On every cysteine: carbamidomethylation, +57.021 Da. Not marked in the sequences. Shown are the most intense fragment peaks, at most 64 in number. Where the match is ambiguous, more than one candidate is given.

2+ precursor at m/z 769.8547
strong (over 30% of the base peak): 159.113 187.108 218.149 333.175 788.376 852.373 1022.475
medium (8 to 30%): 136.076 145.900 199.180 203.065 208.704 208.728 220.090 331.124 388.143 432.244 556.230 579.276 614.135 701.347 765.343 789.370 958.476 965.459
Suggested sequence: SVSDQGISGEM[Oxidation]VDAK [99%]
Formula: C61H103N17O27S
Matched intensity: 86%
Residues whose order the peaks leave open: S1-V2, S3-Q5, G9-E10, A14-K15
Annotated peaks: 159.11: a2, 187.11: b2, 203.07: internal SD, 218.15: y2, 331.12: internal SDQ, 333.18: y3, 388.14: internal SDQG, 432.24: y4, 556.23: b6-H2O, 579.28: y5, 701.35: y7-CH4SO, 765.34: y7, 788.38: y8-CH4SO, 852.37: y8, 958.48: y10-CH4SO, 965.46: y9, 1022.48: y10

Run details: Protease used: trypsin. These are HCD spectra acquired on Q Exactive.